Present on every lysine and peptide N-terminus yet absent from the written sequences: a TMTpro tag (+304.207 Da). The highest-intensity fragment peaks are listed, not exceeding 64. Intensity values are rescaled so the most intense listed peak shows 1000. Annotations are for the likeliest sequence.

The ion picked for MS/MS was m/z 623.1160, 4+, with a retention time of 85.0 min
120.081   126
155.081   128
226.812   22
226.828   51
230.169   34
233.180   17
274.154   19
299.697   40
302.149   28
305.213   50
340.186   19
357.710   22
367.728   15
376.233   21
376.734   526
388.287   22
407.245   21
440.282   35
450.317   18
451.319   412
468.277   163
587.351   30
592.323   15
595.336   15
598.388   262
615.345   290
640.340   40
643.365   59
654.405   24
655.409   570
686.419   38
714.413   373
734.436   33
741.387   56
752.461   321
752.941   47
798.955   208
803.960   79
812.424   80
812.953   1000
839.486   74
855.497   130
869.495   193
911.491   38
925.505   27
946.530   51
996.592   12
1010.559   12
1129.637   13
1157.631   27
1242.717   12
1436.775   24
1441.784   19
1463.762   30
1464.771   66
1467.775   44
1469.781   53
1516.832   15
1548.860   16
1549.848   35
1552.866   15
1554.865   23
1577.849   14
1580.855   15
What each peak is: 451.32 is y1 +K, 598.39 is y2 +F, 299.70 is y2^2, 655.41 is y3 +G, 752.46 is y4 +P, 376.73 is y4^2, 752.94 is y11^2, 468.28 is b1 +Y, 615.35 is b2 +F, 714.41 is b3 +V, 643.37 is b9^2, 812.95 is b12^2 +PIE, 869.50 is b13^2 +I, 946.53 is b15^2 +PG, 440.28 is a1, 587.35 is a2, 686.42 is a3, 155.08 is int PG, 302.15 is int PGF, 340.19 is int PIE, 120.08 is imm(F), 305.21 is whole tag
Shortlist: {"YFVVATGSRPIEIPGFK": 0.99}
PTMs: only the fixed ones
Calculated monoisotopic mass: 2488.4339 Da
Precursor error: +0.4 ppm
Matched intensity: 76%
Bonds covered: 10 of 16
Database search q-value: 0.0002
Protein match: Dihydrolipoyl dehydrogenase (pdhD, Q6MPR7)

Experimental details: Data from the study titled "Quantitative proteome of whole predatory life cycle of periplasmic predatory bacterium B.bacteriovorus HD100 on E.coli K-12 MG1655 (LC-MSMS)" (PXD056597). The sample originates from Bdellovibrio bacteriovorus HD100. Conditions of this sample: strain: HD100 and K-12 MG1655; material: cell pellet; genotype: wild type; medium: Ca/HEPES buffer. Protein digestion was performed with trypsin. Instrument for these spectra: Orbitrap Fusion Lumos.